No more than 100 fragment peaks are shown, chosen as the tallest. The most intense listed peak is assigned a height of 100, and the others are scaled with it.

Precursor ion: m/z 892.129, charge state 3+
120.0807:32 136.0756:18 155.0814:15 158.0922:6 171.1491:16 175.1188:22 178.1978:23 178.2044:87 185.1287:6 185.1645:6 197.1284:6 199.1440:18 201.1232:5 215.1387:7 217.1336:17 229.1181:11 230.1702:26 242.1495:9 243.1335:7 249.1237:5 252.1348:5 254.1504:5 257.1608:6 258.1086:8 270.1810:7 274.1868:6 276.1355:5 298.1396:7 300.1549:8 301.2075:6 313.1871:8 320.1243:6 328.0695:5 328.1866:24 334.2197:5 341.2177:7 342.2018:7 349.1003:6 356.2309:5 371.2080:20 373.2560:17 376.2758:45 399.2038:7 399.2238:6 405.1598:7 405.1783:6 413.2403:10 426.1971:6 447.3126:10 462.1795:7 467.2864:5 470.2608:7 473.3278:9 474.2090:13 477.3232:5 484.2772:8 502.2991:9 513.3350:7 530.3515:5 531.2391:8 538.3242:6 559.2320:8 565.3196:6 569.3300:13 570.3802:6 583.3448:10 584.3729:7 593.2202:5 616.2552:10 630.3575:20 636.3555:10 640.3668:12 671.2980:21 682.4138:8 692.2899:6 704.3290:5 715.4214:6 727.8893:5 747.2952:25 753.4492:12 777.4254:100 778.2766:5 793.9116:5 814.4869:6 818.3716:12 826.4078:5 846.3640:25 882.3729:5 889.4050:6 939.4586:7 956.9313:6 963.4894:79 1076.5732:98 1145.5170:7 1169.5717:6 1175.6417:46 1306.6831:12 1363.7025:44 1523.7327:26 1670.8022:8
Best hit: VVELAGLAPGPFC(cam)GMVLADFGAEVVR
Reliability: 0.99
Mods: carbamidomethylation on C13 | Theoretical neutral mass: 2673.3659 Da | Cleavages seen: 18 of 25 | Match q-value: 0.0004
Identified fragments: 120.08: imm F | 155.08: int. PG | 158.09: y1-NH3 | 171.15: a2 | 175.12: y1 | 185.13: int. LA | 199.14: b2 | 201.12: int. VE-CO | 215.14: int. EL-CO | 229.12: int. VE | 242.15: int. LAG | 243.13: int. EL | 252.13: int. PGP | 257.16: y2-NH3 | 258.11: int. GAE | 274.19: y2 | 276.14: int. FGA | 300.15: int. LAD | 313.19: int. AGLA | 320.12: int. DFG | 328.19: b3 | 342.20: int. VEL | 349.10: int. C(cam)GM | 356.23: y3-NH3 | 373.26: y3 | 399.20: int. PGPF | 399.22: int. VLAD | 405.16: int. PFC(cam) | 405.18: int. FGAE | 413.24: int. VELA | 462.18: int. GPFC(cam) | 502.30: y4 | 559.23: int. PGPFC(cam) | 569.33: b6 | 593.22: int. PFC(cam)GM | 616.26: int. PGPFC(cam)G | 630.36: y6 | 682.41: b7 | 692.29: int. PFC(cam)GMV | 753.45: b8 | 777.43: y7 | 963.49: y9 | 1076.57: y10 | 1175.64: y11 | 1306.68: y12 | 1363.70: y13 | 1523.73: y14 | 1670.80: y15

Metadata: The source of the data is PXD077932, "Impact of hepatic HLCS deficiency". Source organism: Mus musculus. Recorded for this sample: run type: fraction series; material: liver; genotype: Hlcs floxed; time: 24 h fasted; tmt mix: eGFP-injected control and iCre-injected Hlcs liver knockout; fraction: 7. Digestion was done with trypsin. How were the spectra acquired? On Orbitrap Fusion Lumos, using HCD.